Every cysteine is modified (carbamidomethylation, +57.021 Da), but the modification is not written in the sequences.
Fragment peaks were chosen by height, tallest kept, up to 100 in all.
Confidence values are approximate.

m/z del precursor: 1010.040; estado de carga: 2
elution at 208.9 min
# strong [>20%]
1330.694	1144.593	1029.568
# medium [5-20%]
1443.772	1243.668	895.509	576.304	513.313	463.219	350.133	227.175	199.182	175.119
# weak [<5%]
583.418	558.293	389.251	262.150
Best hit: LLFSDISVDPSTNQITLR
Confidence: 0.90
Formula: C89H147N23O30
Calculated monoisotopic mass: 2018.0684 Da
Share of listed intensity explained: 91%
Cleavages seen: 8 of 17
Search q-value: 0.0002
Matched peaks: y1 at 175.12 | a2 at 199.18 | b2 at 227.18 | int(FSD) at 350.13 | y3 at 389.25 | int(LFSD) at 463.22 | b5-18 at 558.29 | b5 at 576.30 | y9 at 1029.57 | y10 at 1144.59 | y11 at 1243.67 | y12 at 1330.69 | y13 at 1443.77

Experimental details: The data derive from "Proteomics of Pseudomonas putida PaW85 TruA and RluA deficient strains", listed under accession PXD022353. The sample was prepared from Pseudomonas putida KT2440. Sample conditions: strain: PaW85 (KT2440 isogenic); material: whole cells; genotype: truA deletion; medium: M9 glucose + casamino acids; time: mid-log phase. For digestion, trypsin was used. Measured on LTQ Orbitrap XL.